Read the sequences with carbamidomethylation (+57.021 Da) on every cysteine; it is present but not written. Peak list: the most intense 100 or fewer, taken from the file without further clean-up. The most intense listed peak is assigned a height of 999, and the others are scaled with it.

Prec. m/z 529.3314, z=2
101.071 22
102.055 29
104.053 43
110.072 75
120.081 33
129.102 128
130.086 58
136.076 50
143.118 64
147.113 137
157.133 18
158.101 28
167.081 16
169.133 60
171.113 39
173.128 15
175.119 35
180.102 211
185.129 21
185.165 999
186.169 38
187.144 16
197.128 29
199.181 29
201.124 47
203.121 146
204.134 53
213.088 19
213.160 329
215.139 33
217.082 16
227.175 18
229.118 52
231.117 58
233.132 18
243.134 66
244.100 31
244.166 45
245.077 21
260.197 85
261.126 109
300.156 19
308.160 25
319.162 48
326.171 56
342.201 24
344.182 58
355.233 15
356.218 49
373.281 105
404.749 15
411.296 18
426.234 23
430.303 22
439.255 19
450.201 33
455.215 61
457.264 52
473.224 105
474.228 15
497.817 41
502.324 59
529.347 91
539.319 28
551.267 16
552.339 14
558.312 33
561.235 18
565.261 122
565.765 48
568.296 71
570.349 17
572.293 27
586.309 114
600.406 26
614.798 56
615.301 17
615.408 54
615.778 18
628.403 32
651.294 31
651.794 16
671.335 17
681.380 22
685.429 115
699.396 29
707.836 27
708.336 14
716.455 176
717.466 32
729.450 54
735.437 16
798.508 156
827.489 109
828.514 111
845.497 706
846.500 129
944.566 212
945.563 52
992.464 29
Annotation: 147.113 = y1 +K | 260.197 = y2 +I | 373.281 = y3 +L | 502.324 = y4 +E | 615.408 = y5 +L | 716.455 = y6 +T | 845.497 = y7 +E | 944.566 = y8 +V | 213.160 = b2 +IV | 342.201 = b3 +E | 129.102 = y1-H2O | 130.086 = y1-NH3 | 827.489 = y7-H2O | 185.165 = a2 | 187.144 = int TL-CO | 197.128 = int TL-H2O | 199.181 = int LI-CO | 201.124 = int VE-CO | 215.139 = int TL | 227.175 = int LI | 229.118 = int VE | 243.134 = int LE | 326.171 = int ETL-H2O | 344.182 = int ETL | 356.218 = int LEL | 457.264 = int TLEL | 473.224 = int ETLE | 102.055 = immonium E | 186.169 = a2 13C | 474.228 = int ETLE 13C | 846.500 = y7 13C | 945.563 = y8 13C
Likeliest peptide: IVETLELIK
Estimated probability: 99%
Molecular formula: C49H88N10O15
Monoisotopic mass: 1056.6431 Da
Cleavages seen: 8 of 8
Stretches of unproven order: none

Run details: The sample under study is from Marchantia polymorpha. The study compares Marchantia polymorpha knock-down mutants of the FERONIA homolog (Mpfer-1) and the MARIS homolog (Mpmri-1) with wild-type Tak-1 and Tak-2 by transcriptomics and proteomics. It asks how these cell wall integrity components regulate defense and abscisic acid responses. Recorded for this sample: run type: fraction series; material: thallus with rhizoids; pooled conditions: Tak-1, Tak-2, Mpfer-1, Mpmri-1; extract: strong cation exchange fractionation; fraction: SCX fraction 7. Protein digestion was performed with trypsin. How were the spectra acquired? On Q Exactive Plus, using HCD.